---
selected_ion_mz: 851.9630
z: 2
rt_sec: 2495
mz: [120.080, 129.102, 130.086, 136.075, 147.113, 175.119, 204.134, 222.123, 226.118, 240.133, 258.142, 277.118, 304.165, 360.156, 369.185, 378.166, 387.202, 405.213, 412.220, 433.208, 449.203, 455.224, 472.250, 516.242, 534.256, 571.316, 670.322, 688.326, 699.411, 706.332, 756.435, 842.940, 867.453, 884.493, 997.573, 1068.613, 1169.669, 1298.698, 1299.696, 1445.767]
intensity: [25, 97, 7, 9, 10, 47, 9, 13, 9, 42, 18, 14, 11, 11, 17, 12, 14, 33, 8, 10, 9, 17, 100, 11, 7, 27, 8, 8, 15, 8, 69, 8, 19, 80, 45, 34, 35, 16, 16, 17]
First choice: EKFETAIQGKVPAER
Certainty: near certain, 99%
Modifications: none; Formula: C75H123N21O24; Matched intensity: 80%; Bonds covered: 12 of 14; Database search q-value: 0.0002; Protein match: Hydrophobic surface binding protein A-domain-containing protein (ALT_0314, A0AAN6BRX2); Observed mass: 1701.911 Da; Stretches of unproven order: E1-K2, P12-A13
Identified fragments: y4 at 472.250, y8 at 884.493, y7 at 756.435, y1 at 175.119, y9 at 997.573, b2-H2O at 240.133, y11 at 1169.669, y10 at 1068.613, b3 at 405.213, y5 at 571.316, immonium F at 120.080, y8-NH3 at 867.453, b2 at 258.142, y4-NH3 at 455.224, y13 at 1445.767, y12 13C at 1299.696, y12 at 1298.698, y6 at 699.411, int FE at 277.118, b3-H2O at 387.202, int FET at 378.166, y2 at 304.165, b4-H2O at 516.242, int FET-H2O at 360.156, int FETA at 449.203, b6-H2O at 688.326, b6 at 706.332, p-H2O(2+) at 842.940, b4 at 534.256

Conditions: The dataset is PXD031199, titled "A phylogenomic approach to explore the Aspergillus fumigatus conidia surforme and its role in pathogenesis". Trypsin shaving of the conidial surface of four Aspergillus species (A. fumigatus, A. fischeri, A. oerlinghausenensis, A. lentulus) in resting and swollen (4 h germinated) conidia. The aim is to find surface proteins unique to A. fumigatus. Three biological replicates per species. Sample conditions: material: conidial surface peptides (trypsin shaving); medium: potato dextrose agar. Digestion of the proteins employed trypsin. MS/MS acquired on Q Exactive HF.